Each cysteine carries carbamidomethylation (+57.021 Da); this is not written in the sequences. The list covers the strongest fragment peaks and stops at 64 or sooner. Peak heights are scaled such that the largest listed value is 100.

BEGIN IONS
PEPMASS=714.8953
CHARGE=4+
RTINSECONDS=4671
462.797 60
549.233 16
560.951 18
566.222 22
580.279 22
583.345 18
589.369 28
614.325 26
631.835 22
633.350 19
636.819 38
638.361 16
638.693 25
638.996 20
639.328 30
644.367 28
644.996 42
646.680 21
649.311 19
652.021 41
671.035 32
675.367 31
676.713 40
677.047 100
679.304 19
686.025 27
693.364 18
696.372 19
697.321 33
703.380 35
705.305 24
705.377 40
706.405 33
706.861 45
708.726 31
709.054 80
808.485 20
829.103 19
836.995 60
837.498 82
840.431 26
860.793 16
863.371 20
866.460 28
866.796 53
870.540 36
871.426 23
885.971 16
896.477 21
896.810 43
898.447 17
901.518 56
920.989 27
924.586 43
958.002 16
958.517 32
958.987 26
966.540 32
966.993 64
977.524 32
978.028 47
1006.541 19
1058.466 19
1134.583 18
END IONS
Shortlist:
* QAEKDFNLKEHPEIPGVPNLQVIKL, 0.60
* other, 0.40
Peak annotations:
y8 2+: 462.797
y11 2+: 589.369
b17 3+: 644.996
b23 3+: 866.460
b23 3+ isotope: 866.796
y8: 924.586
b17 2+: 966.993

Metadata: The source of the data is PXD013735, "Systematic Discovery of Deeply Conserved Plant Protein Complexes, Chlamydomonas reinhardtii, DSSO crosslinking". Derived from Chlamydomonas reinhardtii. Sample conditions: run type: fraction series; strain: UTEX 90; material: whole-cell native extract; treatment: DSSO crosslinking (0.5 mM, 1 hour); extract: size exclusion chromatography fraction of native extract; fraction: SEC fraction 14. The proteins had been digested by chymotrypsin. Setup: Orbitrap Fusion Lumos, CID.